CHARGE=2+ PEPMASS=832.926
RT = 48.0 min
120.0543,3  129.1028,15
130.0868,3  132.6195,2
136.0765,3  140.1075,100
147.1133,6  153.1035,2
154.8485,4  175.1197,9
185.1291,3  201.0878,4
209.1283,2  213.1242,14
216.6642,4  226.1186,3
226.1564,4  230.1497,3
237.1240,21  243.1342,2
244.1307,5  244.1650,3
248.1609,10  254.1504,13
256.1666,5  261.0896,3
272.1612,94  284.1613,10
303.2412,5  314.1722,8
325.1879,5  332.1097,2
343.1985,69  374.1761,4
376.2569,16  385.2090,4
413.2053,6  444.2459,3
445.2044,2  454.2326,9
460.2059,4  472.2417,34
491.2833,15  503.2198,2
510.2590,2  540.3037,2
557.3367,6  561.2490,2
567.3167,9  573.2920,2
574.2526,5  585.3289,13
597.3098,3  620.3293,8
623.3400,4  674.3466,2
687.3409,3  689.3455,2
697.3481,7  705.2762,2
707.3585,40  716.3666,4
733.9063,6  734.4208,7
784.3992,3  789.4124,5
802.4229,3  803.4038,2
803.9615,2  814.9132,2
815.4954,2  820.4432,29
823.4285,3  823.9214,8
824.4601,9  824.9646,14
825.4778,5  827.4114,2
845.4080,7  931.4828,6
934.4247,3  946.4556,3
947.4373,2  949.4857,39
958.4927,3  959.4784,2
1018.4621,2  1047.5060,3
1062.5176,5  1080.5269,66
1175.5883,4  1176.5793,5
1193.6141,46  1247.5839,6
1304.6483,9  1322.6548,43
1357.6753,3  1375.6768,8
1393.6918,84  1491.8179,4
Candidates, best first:
1. SK[Propionyl]AELMEISEDKTK, highly likely, 90%
Modifications: propionylation on K2; Formula: C70H121N17O27S; Monoisotopic mass: 1663.8339 Da; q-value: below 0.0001; Protein: Lupus La protein (SSB, P05455); Location: 75-88; Taxon: Homo sapiens; Order not fixed by the main ion series: none
Interpreted peaks: 129.1028 = y1-H2O | 130.0868 = y1-NH3 | 147.1133 = y1 | 201.0878 = int. AE | 230.1497 = y2-H2O | 243.1342 = int. EL | 244.1307 = int. DK | 244.1650 = a2 | 248.1609 = y2 | 254.1504 = b2-H2O | 256.1666 = int. K[Propionyl]A | 261.0896 = int. ME | 272.1612 = b2 | 314.1722 = int. AEL | 325.1879 = b3-H2O | 332.1097 = int. SED | 343.1985 = b3 | 374.1761 = int. ELM | 376.2569 = y3 | 385.2090 = int. K[Propionyl]AE | 444.2459 = a4 | 454.2326 = b4-H2O | 460.2059 = int. SEDK | 472.2417 = b4 | 491.2833 = y4 | 503.2198 = int. ELME | 567.3167 = b5-H2O | 585.3289 = b5 | 597.3098 = y10(2+) | 620.3293 = y5 | 689.3455 = y6-H2O | 697.3481 = y12(2+) | 707.3585 = y6 | 716.3666 = b6 | 789.4124 = y13(2+) | 820.4432 = y7 | 823.9214 = precursor-H2O(2+) | 845.4080 = b7 | 931.4828 = y8-H2O | 949.4857 = y8 | 958.4927 = b8 | 1062.5176 = y9-H2O | 1080.5269 = y9 | 1176.5793 = y10-NH3 | 1193.6141 = y10 | 1304.6483 = y11-H2O | 1322.6548 = y11 | 1375.6768 = y12-H2O | 1393.6918 = y12

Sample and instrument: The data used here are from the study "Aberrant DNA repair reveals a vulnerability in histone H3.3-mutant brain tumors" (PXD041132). The sample comes from Homo sapiens. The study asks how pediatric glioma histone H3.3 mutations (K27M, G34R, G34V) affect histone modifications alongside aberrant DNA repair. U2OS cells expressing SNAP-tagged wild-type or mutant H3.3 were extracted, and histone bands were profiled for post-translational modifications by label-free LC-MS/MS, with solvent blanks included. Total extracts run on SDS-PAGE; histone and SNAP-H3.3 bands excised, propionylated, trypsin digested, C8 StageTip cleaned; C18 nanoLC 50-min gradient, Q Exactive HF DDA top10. The sample: strain: U2OS; material: cells (histone gel bands from total extract). The proteins underwent trypsin digestion. Tandem mass spectra were obtained on Q Exactive HF by means of HCD fragmentation.